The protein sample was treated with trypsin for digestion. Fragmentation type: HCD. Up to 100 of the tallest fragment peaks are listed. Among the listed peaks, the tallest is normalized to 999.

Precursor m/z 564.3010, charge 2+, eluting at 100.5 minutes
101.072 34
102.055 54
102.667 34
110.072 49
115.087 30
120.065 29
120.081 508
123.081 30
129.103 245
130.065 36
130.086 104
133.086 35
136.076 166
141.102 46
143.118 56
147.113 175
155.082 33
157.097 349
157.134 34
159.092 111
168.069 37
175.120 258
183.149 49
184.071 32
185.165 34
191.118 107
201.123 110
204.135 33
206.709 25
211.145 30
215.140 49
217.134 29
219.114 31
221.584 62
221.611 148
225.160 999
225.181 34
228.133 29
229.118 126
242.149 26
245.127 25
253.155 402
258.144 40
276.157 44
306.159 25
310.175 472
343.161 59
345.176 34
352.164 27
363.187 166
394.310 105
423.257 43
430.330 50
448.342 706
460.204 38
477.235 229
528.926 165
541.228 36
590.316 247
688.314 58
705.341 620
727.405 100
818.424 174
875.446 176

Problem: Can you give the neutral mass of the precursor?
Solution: Using (m/z − 1.00728) × 2, the mass is 1126.587 Da.

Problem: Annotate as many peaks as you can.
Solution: 175.120 is y1 | 225.160 is a2 | 228.133 is internal LN | 253.155 is b2 | 310.175 is b3 | 363.187 is y3 | 423.257 is b4 | 460.204 is y4-NH3 | 477.235 is y4 | 590.316 is y5 | 688.314 is y6-NH3 | 705.341 is y6 | 818.424 is y7 | 875.446 is y8

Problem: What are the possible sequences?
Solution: (ac)-IPGIDLNSTR [very likely]

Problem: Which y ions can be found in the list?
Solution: y1, y3, y4, y5, y6, y7 and y8.